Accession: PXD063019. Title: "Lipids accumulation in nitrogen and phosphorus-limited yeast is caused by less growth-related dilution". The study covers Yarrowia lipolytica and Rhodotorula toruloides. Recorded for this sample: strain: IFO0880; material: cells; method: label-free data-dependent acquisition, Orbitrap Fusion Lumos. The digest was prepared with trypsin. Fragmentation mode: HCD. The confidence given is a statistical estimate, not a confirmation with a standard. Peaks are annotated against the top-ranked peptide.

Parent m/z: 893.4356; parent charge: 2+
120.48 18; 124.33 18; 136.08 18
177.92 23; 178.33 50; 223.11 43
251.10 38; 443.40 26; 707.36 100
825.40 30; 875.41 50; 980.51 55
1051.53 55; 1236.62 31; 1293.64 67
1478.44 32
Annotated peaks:
| m/z | ion |
|---|---|
| 980.51 | y9 |
| 1051.53 | y10 +A |
| 1236.62 | y12 +NA |
| 1293.64 | y13 +G |
| 251.10 | b2 +SY |
| 223.11 | a2 |
| 136.08 | imm(Y) |
Candidate: SYIEGNAASQADVAVYK
ID confidence: strong, 90%
Other contenders: -
Formula: C78H120N20O28
Calculated mass: 1784.8581 Da
Mass error: -0.8 ppm
Cleavages seen: 5 of 16
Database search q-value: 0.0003
Source protein: Elongation factor 1-beta (B0I71DRAFT_130399, A0A1D8NMS5)
Residues: 23-39
Observed mass: 1784.857 Da